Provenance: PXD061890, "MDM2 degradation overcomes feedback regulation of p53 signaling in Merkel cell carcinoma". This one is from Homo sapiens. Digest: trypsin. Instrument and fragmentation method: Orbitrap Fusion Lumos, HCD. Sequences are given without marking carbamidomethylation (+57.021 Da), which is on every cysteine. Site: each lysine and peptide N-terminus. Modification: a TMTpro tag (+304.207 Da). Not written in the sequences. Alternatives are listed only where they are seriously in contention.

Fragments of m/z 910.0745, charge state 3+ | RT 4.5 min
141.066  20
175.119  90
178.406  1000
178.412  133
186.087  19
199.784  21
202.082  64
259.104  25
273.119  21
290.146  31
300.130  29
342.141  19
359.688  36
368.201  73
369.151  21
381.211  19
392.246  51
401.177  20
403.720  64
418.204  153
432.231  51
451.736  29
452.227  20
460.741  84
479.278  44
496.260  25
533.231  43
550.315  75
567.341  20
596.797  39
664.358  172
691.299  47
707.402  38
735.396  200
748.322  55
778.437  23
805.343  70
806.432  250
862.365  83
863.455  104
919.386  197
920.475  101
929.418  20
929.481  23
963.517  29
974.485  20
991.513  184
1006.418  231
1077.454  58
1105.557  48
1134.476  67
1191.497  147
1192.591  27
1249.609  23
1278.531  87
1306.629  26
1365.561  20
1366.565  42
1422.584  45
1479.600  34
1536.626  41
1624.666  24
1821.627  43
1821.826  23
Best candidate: SSANAAGGANSGGGSSGGASGGGGGTDQDR 0.99
Theoretical neutral mass: 2727.2001 Da; Precursor mass error: +0.6 ppm; Intensity explained: 63%; Bonds covered: 28 of 29; Protein: Transcription factor SOX-3 (SOX3, P41225); Protein's organism: Homo sapiens; Neutral mass: 2727.202 Da; Order not fixed by the main ion series: G25-T26
Annotation: 175.12 y_1 | 186.09 internal-AN | 202.08 internal-NS | 259.10 internal-NSG | 273.12 y_2-NH3 | 290.15 y_2 | 300.13 internal-GGAN | 392.25 b_1 | 401.18 y_3-NH3 | 418.20 y_3 | 479.28 b_2 | 533.23 y_4 | 550.32 b_3 | 664.36 b_4 | 691.30 y_6 | 707.40 a_5 | 735.40 b_5 | 748.32 y_7 | 778.44 a_6 | 805.34 y_8 | 806.43 b_6 | 862.37 y_9 | 863.46 b_7 | 919.39 y_10 | 920.48 b_8 | 963.52 a_9 | 974.49 b_9-NH3 | 991.51 b_9 | 1006.42 y_11 | 1077.45 y_12 | 1105.56 b_10 | 1134.48 y_13 | 1191.50 y_14 | 1192.59 b_11 | 1249.61 b_12 | 1278.53 y_15 | 1306.63 b_13 | 1365.56 y_16 | 1422.58 y_17 | 1479.60 y_18 | 1536.63 y_19